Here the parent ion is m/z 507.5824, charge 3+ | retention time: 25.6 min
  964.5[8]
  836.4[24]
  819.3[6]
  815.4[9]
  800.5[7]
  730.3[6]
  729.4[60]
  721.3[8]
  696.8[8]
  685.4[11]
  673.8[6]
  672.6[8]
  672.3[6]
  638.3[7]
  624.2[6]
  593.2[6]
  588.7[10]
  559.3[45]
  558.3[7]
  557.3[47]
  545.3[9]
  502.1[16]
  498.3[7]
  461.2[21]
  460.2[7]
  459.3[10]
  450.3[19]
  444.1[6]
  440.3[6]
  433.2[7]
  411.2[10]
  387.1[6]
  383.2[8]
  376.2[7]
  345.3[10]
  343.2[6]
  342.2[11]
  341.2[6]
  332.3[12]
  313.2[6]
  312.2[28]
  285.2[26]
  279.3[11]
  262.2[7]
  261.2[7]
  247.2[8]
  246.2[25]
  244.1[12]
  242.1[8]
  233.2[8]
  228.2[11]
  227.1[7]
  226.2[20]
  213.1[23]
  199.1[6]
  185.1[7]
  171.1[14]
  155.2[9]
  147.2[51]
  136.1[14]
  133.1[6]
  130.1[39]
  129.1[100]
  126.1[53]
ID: KDC(cam)GPYDKPDVVK (confidence 0.99)
Modified residues: carbamidomethylation on C3
Molecular formula: C66H105N17O22S
Monoisotopic mass: 1519.7341 Da
Error: -5.7 ppm
Share of listed intensity explained: 49%
Bond coverage: 10 of 12
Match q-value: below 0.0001
From protein: 40S ribosomal protein S15 (AB1Y20_017524, A0AB34JMX0)
Precursor neutral mass: 1519.725 Da
Identified fragments:
  964.5[8] b8
  836.4[24] b7
  819.3[6] b7-NH3
  815.4[9] unknown
  800.5[7] y7
  730.3[6] unknown
  729.4[60] unknown
  721.3[8] b6
  696.8[8] y12++
  685.4[11] y6
  673.8[6] unknown
  672.6[8] unknown
  672.3[6] unknown
  638.3[7] b11++
  624.2[6] unknown
  593.2[6] unknown
  588.7[10] b10++
  559.3[45] y10++
  558.3[7] unknown
  557.3[47] y5
  545.3[9] unknown
  502.1[16] unknown
  498.3[7] unknown
  461.2[21] b4
  460.2[7] unknown
  459.3[10] unknown
  450.3[19] unknown
  444.1[6] b4-NH3
  440.3[6] unknown
  433.2[7] a4
  411.2[10] unknown
  387.1[6] b3-NH3
  383.2[8] unknown
  376.2[7] a3
  345.3[10] y3
  343.2[6] unknown
  342.2[11] unknown
  341.2[6] unknown
  332.3[12] unknown
  313.2[6] unknown
  312.2[28] unknown
  285.2[26] unknown
  279.3[11] y5++
  262.2[7] unknown
  261.2[7] unknown
  247.2[8] unknown
  246.2[25] y2
  244.1[12] b2
  242.1[8] unknown
  233.2[8] unknown
  228.2[11] y2-H2O
  227.1[7] unknown
  226.2[20] b2-H2O
  213.1[23] unknown
  199.1[6] unknown
  185.1[7] unknown
  171.1[14] unknown
  155.2[9] unknown
  147.2[51] y1
  136.1[14] immonium Y
  133.1[6] unknown
  130.1[39] unknown
  129.1[100] y1-H2O
  126.1[53] unknown

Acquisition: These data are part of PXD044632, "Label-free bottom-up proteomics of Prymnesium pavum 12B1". The sample derives from Prymnesium parvum. Sample conditions: strain: 12B1; material: lyophilized cell pellet; extract: tryptic peptides (urea/SDS lysate). Protein cleavage by trypsin. Fragmentation: HCD; instrument: Orbitrap Fusion. Expect fragment mass errors of up to 0.5 m/z.